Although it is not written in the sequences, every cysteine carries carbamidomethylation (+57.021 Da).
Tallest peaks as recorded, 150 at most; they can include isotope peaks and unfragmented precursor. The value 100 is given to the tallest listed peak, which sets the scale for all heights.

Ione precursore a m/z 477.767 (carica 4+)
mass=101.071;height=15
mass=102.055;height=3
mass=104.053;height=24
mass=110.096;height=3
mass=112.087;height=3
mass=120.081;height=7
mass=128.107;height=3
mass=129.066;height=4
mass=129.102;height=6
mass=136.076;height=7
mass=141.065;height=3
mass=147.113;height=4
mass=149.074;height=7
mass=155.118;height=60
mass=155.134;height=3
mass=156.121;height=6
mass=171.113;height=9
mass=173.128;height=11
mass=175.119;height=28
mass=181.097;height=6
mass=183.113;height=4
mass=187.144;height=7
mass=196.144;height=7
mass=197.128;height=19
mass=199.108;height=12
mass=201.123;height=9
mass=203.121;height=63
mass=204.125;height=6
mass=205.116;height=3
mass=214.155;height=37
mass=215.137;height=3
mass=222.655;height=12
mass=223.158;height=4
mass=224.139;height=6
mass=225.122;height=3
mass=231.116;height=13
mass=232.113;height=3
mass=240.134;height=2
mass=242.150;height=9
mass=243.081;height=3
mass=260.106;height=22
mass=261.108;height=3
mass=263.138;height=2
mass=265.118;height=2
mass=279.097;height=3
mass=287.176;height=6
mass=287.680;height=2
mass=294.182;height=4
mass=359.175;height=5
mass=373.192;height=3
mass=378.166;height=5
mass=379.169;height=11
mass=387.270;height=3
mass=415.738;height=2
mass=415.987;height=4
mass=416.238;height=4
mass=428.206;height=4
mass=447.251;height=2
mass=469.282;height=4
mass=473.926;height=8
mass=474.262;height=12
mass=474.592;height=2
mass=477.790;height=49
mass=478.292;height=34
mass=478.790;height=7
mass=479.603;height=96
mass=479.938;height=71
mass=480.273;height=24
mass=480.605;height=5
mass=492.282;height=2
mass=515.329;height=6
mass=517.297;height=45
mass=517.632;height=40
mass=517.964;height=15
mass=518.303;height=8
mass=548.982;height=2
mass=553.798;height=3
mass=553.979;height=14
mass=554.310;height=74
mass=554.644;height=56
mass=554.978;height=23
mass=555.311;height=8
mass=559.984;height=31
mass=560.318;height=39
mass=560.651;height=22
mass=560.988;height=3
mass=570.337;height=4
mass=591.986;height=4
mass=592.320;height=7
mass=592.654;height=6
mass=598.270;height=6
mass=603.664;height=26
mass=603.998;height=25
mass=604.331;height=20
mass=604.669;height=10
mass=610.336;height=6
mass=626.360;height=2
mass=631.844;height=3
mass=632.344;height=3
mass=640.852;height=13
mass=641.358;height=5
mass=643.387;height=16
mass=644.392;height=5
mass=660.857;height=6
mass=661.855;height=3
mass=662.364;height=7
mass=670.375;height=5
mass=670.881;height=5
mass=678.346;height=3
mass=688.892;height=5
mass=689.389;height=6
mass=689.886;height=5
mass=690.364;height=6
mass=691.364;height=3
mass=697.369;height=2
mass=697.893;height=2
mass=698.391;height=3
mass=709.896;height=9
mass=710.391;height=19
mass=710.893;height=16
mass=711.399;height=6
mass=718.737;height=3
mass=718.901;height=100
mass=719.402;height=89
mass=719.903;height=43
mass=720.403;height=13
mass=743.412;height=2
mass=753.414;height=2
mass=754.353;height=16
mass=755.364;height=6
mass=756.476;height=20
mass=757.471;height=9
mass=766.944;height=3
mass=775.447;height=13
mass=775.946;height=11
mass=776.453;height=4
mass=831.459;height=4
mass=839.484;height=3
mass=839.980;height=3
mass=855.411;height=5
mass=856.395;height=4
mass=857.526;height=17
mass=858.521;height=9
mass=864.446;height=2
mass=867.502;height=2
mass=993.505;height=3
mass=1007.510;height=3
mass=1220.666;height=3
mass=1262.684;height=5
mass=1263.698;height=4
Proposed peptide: VMQLPAERPALEEIRR
Reliability: confident, 99%
Other possibilities: nothing close
Modifications: none
Formula: C82H142N26O24S
Monoisotopic mass: 1907.0411 Da
Intensity explained: 57%
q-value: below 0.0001
Protein: ATPase (DWX27_07530, A0A3E4KW68)
Location: 244-259
Organism: Bacteroides intestinalis
Neutral mass: 1907.039 Da
What each peak is: 718.901 -> y12++; 479.603 -> y12+++; 719.402 -> y12++ isotope; 479.938 -> y12+++ isotope; 203.121 -> a2; 517.297 -> y13+++; 719.903 -> y12++ 2nd isotope; 517.632 -> y13+++ isotope; 560.318 -> y14+++ isotope; 214.155 -> internal QL-CO; 559.984 -> y14+++; 175.119 -> y1; 603.664 -> y15+++; 603.998 -> y15+++ isotope; 104.053 -> Imm-M; 480.273 -> y12+++ 2nd isotope; 560.651 -> y14+++ 2nd isotope; 260.106 -> internal MQ; 604.331 -> y15+++ 2nd isotope; 710.391 -> y12-NH3++; 710.893 -> y12-NH3++ isotope; 517.964 -> y13+++ 2nd isotope; 101.071 -> Imm-Q; 720.403 -> y12++ 3rd isotope; 775.447 -> y13++; 231.116 -> b2; 222.655 -> y3++; 775.946 -> y13++ isotope; 604.669 -> y15+++ 3rd isotope; 242.150 -> internal QL; 709.896 -> y12-H2O++; 518.303 -> y13+++ 3rd isotope; 204.125 -> a2 isotope; 287.176 -> y4++; 711.399 -> y12-NH3++ 2nd isotope; 670.881 -> y11++ isotope; 359.175 -> b3; 480.605 -> y12+++ 3rd isotope; 670.375 -> y11++; 223.158 -> y3++ isotope; 776.453 -> y13++ 2nd isotope; 570.337 -> y9++; 261.108 -> internal MQ isotope; 102.055 -> Imm-E; 560.988 -> y14+++ 3rd isotope; 112.087 -> Imm-R-NH3; 373.192 -> internal MQL; 232.113 -> internal MQ-CO; 447.251 -> y11+++; 287.680 -> y4++ isotope; 492.282 -> y8++
Further peaks fit a co-eluting peptide: PTIQQLVR [z=2] - 199.108 -> b2; 387.270 -> y3; 515.329 -> y4; 643.387 -> y5; 756.476 -> y6

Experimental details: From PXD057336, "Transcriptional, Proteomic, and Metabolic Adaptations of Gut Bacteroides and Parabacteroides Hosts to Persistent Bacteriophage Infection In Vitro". Protease for the digest: trypsin. Mass spectrometer: Orbitrap Exploris 480. Fragmentation method: HCD.